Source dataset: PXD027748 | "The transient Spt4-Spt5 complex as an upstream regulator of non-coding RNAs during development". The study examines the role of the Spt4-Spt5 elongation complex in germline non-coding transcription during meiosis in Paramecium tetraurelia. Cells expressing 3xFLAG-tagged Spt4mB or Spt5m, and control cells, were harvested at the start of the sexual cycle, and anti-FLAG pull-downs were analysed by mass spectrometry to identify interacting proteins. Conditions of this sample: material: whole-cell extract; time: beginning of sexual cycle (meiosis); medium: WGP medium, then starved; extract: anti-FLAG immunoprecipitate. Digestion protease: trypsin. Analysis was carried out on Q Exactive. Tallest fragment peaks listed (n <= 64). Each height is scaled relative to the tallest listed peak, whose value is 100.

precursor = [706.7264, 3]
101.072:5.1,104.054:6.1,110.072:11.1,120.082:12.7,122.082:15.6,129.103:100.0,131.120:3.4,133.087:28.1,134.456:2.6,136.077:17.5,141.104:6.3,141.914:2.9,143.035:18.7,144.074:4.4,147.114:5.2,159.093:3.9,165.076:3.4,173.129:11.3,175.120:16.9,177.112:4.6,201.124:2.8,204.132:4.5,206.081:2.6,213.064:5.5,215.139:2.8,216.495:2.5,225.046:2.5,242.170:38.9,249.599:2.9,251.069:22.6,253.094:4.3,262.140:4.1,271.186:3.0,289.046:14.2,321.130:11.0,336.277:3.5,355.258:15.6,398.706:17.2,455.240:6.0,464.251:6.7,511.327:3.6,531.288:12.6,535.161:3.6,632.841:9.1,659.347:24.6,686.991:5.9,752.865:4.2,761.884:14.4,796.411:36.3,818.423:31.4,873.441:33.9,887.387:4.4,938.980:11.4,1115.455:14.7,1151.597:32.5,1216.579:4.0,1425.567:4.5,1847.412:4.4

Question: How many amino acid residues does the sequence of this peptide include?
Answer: It contains 18 residues.

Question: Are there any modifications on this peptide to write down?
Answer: Negative.

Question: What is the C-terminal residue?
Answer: Arginine [R].

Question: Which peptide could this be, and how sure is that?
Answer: LKLQLEELGGQIHQNIER
Confidence: firm
Next best: none

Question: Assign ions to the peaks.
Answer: y1 (175.12), y4 (531.29), y5 (659.35), y6 (796.41), y6++ (398.71), y7++ (455.24), y10 (1151.60), y11++ (632.84), y13++ (761.88), y14++ (818.42), y16++ (938.98), b4++ (242.17), y2-NH3++ (144.07), y13-H2O++ (752.87), y15-H2O++ (873.44), immonium Q (101.07), immonium H (110.07)

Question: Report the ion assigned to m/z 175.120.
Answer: The m/z 175.120 peak is y1, meaning the last residue (R), charge 1+.

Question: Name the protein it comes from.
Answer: Uncharacterized protein (GSPATT00014527001, A0D964), residues 416 to 433.